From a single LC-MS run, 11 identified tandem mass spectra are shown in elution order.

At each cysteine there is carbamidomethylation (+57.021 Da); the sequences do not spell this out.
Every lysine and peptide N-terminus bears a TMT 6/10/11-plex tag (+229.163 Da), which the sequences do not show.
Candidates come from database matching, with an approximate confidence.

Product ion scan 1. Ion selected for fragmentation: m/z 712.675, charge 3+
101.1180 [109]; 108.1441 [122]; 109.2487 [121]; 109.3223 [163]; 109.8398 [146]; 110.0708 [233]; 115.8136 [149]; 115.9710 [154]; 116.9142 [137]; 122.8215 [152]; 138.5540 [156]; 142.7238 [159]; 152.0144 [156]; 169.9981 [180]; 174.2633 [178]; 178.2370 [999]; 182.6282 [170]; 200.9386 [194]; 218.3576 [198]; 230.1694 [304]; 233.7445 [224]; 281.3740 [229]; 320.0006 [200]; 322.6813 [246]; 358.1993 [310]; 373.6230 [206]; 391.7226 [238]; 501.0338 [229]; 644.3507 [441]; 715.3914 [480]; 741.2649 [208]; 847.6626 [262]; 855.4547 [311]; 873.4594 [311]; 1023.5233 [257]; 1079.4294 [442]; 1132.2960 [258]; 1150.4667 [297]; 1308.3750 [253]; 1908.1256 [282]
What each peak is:
1079.4294	y10
1150.4667	y11 +A
644.3507	b6
715.3914	b7 +A
873.4594	b9 +AS
855.4547	b9-H2O
230.1694	intact tag
Putative peptide: TGAGAGAASLAGSCGCGTPQR (90%)
Mods: only the fixed ones
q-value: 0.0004
Stretches of unproven order: T1-G6, A8-S9, G12-R21

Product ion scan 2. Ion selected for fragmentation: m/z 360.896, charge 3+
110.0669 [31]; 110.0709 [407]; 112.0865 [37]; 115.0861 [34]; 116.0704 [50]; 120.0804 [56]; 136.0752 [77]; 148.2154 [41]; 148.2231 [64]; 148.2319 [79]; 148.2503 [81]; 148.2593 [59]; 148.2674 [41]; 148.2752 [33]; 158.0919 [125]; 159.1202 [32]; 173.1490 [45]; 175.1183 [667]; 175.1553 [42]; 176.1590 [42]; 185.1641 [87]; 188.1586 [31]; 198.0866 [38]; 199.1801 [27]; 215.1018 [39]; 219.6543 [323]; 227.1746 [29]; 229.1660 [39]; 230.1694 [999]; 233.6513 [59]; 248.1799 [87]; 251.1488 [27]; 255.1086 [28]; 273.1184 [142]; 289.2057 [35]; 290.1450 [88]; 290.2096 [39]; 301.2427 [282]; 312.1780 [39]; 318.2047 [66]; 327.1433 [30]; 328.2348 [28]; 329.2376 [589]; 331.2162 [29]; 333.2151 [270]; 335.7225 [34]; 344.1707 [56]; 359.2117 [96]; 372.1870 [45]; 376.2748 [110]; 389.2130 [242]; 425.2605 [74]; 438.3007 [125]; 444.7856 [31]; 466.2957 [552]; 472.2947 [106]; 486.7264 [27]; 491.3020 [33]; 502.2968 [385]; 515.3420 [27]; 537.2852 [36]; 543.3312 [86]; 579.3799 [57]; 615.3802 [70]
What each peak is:
175.1183	y1 +R
290.1450	y2 +D
389.2130	y3 +V
502.2968	y4 +L
615.3802	y5 +L
329.2376	b1 +V
466.2957	b2 +H
233.6513	b2++
579.3799	b3 +L
158.0919	y1-NH3
273.1184	y2-NH3
372.1870	y3-NH3
301.2427	a1
438.3007	a2
199.1801	internal LL-CO
215.1018	internal VD
227.1746	internal LL
251.1488	internal HL
110.0709	H immonium
112.0865	R-NH3 immonium
230.1694	intact tag
Putative peptide: VHLLVDR (98%)
Mods: only the fixed ones
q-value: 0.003
Stretches of unproven order: none

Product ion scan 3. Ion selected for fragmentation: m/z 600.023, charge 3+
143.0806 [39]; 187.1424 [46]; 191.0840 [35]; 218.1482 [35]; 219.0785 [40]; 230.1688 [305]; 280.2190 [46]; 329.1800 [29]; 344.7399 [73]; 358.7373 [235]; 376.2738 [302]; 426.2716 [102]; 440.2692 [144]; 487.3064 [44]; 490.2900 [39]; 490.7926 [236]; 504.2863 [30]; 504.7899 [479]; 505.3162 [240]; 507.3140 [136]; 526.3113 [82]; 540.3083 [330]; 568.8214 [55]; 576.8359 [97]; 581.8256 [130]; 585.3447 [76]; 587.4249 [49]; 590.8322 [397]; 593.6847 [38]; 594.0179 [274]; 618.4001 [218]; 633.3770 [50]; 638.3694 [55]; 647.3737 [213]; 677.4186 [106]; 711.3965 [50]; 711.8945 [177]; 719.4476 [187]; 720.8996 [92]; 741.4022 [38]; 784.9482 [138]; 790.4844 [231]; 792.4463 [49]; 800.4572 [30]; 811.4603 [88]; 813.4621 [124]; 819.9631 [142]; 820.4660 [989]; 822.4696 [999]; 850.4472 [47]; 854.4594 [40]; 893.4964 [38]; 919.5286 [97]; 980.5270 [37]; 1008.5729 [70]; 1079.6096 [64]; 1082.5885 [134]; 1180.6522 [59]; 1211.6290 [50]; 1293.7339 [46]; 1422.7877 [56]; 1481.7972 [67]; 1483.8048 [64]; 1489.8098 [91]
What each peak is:
376.2738	y1 +K
505.3162	y2 +E
618.4001	y3 +L
719.4476	y4 +T
1079.6096	b7
540.3083	b7++
1180.6522	b8 +T
590.8322	b8++
1293.7339	b9 +L
647.3737	b9++
1422.7877	b10 +E
711.8945	b10++
487.3064	y2-H2O
581.8256	b8-H2O++
638.3694	b9-H2O++
594.0179	parent-H2O+++
230.1688	intact tag
Putative peptide: LHNEISRTLEK (85%)
Mods: only the fixed ones
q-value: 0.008
Stretches of unproven order: L1-R7

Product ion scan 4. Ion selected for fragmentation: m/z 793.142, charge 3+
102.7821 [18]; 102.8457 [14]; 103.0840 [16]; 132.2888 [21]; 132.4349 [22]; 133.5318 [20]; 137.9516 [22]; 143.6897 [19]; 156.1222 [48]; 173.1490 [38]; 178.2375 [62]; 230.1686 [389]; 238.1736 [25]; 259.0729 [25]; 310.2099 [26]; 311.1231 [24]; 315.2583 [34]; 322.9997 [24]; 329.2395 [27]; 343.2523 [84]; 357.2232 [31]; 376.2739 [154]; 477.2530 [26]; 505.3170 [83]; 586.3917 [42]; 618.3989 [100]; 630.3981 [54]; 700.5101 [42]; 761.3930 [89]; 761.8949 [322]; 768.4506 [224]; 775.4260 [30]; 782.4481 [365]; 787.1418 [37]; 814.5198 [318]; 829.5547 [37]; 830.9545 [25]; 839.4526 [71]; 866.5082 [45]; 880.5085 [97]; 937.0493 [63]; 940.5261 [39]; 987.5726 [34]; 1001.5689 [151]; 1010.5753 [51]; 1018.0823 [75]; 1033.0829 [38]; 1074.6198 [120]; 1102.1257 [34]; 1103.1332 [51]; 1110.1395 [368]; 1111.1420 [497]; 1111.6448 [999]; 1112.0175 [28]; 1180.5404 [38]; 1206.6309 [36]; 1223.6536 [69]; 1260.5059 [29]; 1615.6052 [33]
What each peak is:
376.2739	y1 +K
505.3170	y2 +E
618.3989	y3 +L
814.5198	y5 +PV
586.3917	y6++ +K
839.4526	y10++
1018.0823	y11++ +K
343.2523	b1 +L
700.5101	b2 +K
829.5547	b3 +E
1206.6309	b6 +CCG
782.4481	b7++ +K
880.5085	b9++ +PV
937.0493	b10++ +L
1001.5689	b11++ +E
315.2583	a1
787.1418	parent-H2O+++
310.2099	internal PVL
230.1686	intact tag
Putative peptide: LKECCGKPVLEK (99%)
Mods: only the fixed ones
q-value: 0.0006
Stretches of unproven order: C4-G6, P8-V9

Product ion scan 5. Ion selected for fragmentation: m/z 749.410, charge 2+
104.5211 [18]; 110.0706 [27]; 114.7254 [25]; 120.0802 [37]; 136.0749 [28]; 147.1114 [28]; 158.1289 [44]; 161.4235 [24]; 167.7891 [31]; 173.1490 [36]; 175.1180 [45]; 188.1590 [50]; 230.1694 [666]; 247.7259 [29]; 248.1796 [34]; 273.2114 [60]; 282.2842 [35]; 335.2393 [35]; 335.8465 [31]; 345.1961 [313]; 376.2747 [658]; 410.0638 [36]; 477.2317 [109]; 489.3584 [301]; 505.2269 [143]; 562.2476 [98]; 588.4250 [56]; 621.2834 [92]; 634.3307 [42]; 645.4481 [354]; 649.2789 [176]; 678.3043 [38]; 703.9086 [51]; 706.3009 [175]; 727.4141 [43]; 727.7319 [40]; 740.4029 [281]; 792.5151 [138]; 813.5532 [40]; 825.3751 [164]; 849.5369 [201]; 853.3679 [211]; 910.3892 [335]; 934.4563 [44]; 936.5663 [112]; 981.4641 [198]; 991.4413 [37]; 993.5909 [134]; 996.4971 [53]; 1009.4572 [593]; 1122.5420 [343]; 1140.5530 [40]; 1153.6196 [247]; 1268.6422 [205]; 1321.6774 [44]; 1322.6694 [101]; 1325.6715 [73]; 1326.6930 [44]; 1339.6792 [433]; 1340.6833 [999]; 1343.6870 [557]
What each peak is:
376.2747	y1 +K
489.3584	y2 +I
588.4250	y3 +V
645.4481	y4 +G
792.5151	y5 +F
849.5369	y6 +G
936.5663	y7 +S
993.5909	y8 +G
1153.6196	y9 +C
345.1961	b1 +D
505.2269	b2 +C
562.2476	b3 +G
649.2789	b4 +S
706.3009	b5 +G
853.3679	b6 +F
910.3892	b7 +G
1009.4572	b8 +V
1122.5420	b9 +I
991.4413	b8-H2O
477.2317	a2
621.2834	a4
678.3043	a5
825.3751	a6
981.4641	a8
740.4029	parent-H2O++
120.0802	F immonium
230.1694	intact tag
Putative peptide: DCGSGFGVIK (99%)
Mods: only the fixed ones
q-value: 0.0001
Stretches of unproven order: none

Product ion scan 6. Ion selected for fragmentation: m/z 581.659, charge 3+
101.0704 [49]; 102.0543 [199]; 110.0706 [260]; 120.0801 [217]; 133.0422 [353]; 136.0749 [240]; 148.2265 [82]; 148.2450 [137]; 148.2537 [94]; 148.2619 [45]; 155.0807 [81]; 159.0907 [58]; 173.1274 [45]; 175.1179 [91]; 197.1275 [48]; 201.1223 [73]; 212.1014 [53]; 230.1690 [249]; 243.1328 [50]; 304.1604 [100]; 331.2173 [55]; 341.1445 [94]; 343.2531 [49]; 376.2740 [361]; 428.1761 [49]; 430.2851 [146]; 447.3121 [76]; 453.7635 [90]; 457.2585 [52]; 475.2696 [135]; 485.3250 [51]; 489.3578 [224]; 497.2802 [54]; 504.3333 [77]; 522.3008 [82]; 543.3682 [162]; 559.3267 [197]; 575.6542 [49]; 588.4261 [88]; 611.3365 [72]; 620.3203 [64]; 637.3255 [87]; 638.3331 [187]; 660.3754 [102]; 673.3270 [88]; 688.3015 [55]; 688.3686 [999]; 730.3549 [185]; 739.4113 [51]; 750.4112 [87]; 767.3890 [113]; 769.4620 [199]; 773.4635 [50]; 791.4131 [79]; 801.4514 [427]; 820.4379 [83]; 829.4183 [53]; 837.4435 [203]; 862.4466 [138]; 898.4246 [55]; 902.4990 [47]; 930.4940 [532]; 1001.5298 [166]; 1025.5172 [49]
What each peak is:
175.1179	y1 +R
522.3008	y4 +FIS
637.3255	y5 +D
750.4112	y6 +I
837.4435	y7 +S
343.2531	b1 +I
430.2851	b2 +S
543.3682	b3 +L
769.4620	b5 +PE
453.7635	b6++ +H
497.2802	b7++ +S
611.3365	b9++ +ID
575.6542	parent-H2O+++
102.0543	E immonium
110.0706	H immonium
120.0801	F immonium
230.1690	intact tag
Putative peptide: ISLPEHSIDFISR (99%)
Mods: only the fixed ones
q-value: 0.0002
Stretches of unproven order: P4-E5, F10-S12

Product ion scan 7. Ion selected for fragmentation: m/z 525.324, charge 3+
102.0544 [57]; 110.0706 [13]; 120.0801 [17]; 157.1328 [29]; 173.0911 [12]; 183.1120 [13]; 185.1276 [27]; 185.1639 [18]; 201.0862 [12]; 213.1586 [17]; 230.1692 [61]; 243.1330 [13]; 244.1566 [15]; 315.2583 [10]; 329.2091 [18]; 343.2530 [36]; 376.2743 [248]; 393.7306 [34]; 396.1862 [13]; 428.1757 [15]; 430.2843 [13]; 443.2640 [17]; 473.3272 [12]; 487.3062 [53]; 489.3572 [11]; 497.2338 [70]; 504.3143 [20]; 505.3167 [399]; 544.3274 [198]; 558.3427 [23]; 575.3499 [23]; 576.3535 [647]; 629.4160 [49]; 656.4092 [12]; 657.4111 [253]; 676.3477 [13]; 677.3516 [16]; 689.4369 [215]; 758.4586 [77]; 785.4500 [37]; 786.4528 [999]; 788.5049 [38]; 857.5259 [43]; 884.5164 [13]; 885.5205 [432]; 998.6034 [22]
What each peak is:
376.2743	y1 +K
505.3167	y2 +E
576.3535	y3 +A
689.4369	y4 +L
788.5049	y5 +V
343.2530	b1 +I
430.2843	b2 +S
487.3062	b3 +G
544.3274	b4 +G
657.4111	b5 +L
786.4528	b6 +E
885.5205	b7 +V
998.6034	b8 +L
244.1566	y2-H2O++
558.3427	y3-H2O
315.2583	a1
629.4160	a5
758.4586	a6
857.5259	a7
157.1328	internal LA-CO
173.0911	internal AE-CO
185.1276	internal LA
185.1639	internal VL-CO
201.0862	internal AE
213.1586	internal VL
243.1330	internal LE
102.0544	E immonium
230.1692	intact tag
Putative peptide: ISGGLEVLAEK (99%)
Mods: only the fixed ones
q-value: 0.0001
Stretches of unproven order: none

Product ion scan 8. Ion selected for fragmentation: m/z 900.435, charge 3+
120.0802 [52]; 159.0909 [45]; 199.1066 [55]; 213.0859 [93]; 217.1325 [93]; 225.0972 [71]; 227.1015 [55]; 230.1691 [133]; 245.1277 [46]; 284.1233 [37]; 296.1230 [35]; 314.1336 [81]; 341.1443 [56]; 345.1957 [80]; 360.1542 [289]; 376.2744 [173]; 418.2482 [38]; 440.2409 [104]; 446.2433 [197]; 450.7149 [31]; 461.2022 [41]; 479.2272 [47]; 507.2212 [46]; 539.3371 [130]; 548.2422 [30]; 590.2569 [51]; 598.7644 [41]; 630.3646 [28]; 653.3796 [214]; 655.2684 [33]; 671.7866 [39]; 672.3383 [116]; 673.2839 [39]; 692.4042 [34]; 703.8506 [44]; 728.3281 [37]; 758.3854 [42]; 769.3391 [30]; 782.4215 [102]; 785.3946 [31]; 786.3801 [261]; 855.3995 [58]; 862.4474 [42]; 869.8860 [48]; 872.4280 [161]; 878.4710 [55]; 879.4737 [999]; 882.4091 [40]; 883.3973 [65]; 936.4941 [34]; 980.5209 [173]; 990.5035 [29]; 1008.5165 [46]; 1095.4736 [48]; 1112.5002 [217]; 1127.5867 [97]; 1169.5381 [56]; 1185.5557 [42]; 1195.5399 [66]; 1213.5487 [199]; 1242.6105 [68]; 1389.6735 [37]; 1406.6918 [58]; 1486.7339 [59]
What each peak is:
376.2744	y1 +K
539.3371	y2 +Y
653.3796	y3 +N
782.4215	y4 +E
879.4737	y5 +P
440.2409	y5++
980.5209	y6 +T
1127.5867	y7 +F
1242.6105	y8 +D
1389.6735	y9 +F
1486.7339	y10 +P
345.1957	b1 +D
446.2433	b2 +T
672.3383	b4 +PE
786.3801	b5 +N
1112.5002	b8 +NPD
1213.5487	b9 +T
862.4474	y5-NH3
785.3946	y11-H2O++
1169.5381	y18-NH3++
882.4091	b6-H2O
883.3973	b6-NH3
1095.4736	b8-NH3
1195.5399	b9-H2O
418.2482	a2
758.3854	a5
1185.5557	a9
199.1066	internal TP
213.0859	internal PD
217.1325	internal PF-CO
227.1015	internal PE
245.1277	internal PF
296.1230	internal PDT-H2O
314.1336	internal PDT
341.1443	internal PEN
360.1542	internal PFD
461.2022	internal DTPF
507.2212	internal PFDF
673.2839	internal PDTPFD
120.0802	F immonium
230.1691	intact tag
Putative peptide: DTPENNPDTPFDFTPENYK (99%)
Mods: only the fixed ones
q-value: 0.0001
Stretches of unproven order: P3-E4, N6-D8

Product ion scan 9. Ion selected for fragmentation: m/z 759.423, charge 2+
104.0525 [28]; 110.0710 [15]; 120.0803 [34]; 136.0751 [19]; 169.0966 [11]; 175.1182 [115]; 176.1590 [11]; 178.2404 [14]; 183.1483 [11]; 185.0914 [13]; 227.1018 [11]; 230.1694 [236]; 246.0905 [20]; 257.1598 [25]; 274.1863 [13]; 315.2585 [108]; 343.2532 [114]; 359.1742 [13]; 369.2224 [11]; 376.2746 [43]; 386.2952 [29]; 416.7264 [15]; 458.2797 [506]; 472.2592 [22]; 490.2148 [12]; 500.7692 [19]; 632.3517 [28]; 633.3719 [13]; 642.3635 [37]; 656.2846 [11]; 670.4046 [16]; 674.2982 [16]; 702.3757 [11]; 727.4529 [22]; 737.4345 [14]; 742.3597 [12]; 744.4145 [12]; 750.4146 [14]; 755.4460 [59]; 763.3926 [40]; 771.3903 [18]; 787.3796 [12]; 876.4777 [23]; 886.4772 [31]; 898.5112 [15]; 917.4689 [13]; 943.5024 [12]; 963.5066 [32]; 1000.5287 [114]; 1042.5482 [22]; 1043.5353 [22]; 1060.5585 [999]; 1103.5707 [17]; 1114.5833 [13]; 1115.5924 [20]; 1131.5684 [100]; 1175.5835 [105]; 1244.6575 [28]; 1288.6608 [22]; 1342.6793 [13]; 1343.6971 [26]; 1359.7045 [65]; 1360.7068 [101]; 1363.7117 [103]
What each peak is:
175.1182	y1 +R
274.1863	y2 +V
632.3517	y6
763.3926	y7 +M
876.4777	y8 +I
963.5066	y9 +S
1060.5585	y10 +P
1175.5835	y11 +D
343.2532	b1 +I
458.2797	b2 +D
642.3635	b4 +PS
755.4460	b5 +I
943.5024	b7 +MG
1000.5287	b8 +G
1131.5684	b9 +M
1244.6575	b10 +I
257.1598	y2-NH3
1042.5482	y10-H2O
1043.5353	y10-NH3
737.4345	b5-H2O
315.2585	a1
727.4529	a5
1103.5707	a9
750.4146	parent-H2O++
185.0914	internal PS
246.0905	internal MGG
359.1742	internal IMGG
104.0525	M immonium
230.1694	intact tag
Putative peptide: IDPSIMGGMIVR (99%)
Mods: only the fixed ones
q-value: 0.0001
Stretches of unproven order: none

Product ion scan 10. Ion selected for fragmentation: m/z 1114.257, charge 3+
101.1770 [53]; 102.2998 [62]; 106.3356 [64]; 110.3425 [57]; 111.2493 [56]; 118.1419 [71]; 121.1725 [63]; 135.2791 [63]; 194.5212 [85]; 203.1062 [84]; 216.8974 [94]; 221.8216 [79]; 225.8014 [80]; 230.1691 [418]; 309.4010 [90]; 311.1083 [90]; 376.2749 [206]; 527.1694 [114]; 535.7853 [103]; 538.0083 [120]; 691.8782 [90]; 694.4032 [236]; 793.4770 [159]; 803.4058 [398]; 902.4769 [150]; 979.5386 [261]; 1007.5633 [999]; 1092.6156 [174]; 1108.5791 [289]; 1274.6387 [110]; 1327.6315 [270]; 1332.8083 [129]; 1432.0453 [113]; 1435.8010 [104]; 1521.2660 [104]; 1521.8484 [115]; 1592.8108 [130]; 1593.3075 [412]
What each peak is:
376.2749	y1 +K
694.4032	y5
793.4770	y6 +V
979.5386	y8 +GE
1092.6156	y9 +L
1007.5633	y18++
803.4058	b6
902.4769	b7 +V
1327.6315	b10 +YFD
1274.6387	b22++
1108.5791	parent-NH3+++
230.1691	intact tag
Putative peptide: ASNTAEVYFDGVRVPAENVLGEVGGGFK (90%)
Mods: only the fixed ones
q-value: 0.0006
Stretches of unproven order: A1-E6, Y8-D10, G11-V19, G21-E22, G24-F27

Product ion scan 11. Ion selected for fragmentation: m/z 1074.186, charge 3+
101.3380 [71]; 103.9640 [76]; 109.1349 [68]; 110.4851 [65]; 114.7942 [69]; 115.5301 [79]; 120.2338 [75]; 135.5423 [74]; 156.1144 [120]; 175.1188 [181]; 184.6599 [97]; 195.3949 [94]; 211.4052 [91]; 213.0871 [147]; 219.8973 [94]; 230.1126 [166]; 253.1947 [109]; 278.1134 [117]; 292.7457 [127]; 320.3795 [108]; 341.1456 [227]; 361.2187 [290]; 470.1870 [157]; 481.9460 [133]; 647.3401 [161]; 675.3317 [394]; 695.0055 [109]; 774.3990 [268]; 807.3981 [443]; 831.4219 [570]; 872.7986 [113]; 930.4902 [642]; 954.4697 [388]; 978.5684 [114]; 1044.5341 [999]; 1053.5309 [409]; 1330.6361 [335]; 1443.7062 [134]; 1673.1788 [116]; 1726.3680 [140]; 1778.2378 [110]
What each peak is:
175.1188	y1 +R
361.2187	y3 +SV
807.3981	y7
954.4697	y8 +F
1053.5309	y9 +V
1330.6361	y11 +NY
675.3317	b4
774.3990	b5 +V
831.4219	b6 +G
930.4902	b7 +V
1044.5341	b8 +N
230.1126	y4-NH3++
647.3401	a4
213.0871	internal PD
278.1134	internal NY
341.1456	internal PDQ
470.1870	internal PDQE
Putative peptide: AMNEVGVNPDQETYINYVFPSFDSVR (90%)
Mods: only the fixed ones
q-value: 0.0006
Stretches of unproven order: A1-E4, P9-I15, N16-Y17, P20-D23, S24-V25

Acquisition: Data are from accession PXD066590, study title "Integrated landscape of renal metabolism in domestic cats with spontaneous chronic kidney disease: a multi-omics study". Sampled organism(s): Felis catus. The sample: material: kidney cortex. Digestion of the proteins employed trypsin. Acquired on Orbitrap Fusion Lumos.